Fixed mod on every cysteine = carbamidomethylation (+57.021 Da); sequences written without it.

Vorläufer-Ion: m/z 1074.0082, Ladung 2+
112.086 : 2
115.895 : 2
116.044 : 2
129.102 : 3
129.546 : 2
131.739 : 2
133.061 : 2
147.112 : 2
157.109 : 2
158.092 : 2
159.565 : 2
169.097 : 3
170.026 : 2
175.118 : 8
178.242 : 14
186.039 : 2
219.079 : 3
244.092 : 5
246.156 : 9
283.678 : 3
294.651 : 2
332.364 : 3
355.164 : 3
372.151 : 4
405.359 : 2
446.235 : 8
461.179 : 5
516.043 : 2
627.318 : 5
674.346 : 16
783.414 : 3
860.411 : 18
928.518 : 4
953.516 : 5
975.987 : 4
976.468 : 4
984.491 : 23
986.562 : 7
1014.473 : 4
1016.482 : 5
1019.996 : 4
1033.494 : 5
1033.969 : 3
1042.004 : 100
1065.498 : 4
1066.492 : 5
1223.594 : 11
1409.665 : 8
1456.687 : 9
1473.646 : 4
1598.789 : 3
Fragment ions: y1 +R 175.118, y2 +A 246.156, y4 +AE 446.235, y6 +VE 674.346, y8 +AD 860.411, y18++ 1016.482, b2 +DQ 244.092, b3 +Q 372.151, b5 +VR 627.318, b13 1473.646, y1-H2O 157.109, y1-NH3 158.092, y14-CH4SO 1456.687, y18-CH4SO++ 984.491, b11-CH4SO 1223.594, b13-CH4SO 1409.665, precursor-CH4SO++ 1042.004, precursor-NH3++ 1065.498, imm. R-NH3 112.086
Leading candidate: DQQVRPSM[Oxidation]ITDADVEAEAR, 0.99
Modifications: oxidation on M8; Monoisotopic mass: 2145.9961 Da; Mass error: +2.7 ppm; Measured neutral mass: 2146.002 Da

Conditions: Sample organism: Prevotella intermedia ATCC 25611 = DSM 20706. Digestion of the proteins employed trypsin. MS used: Orbitrap Fusion Lumos.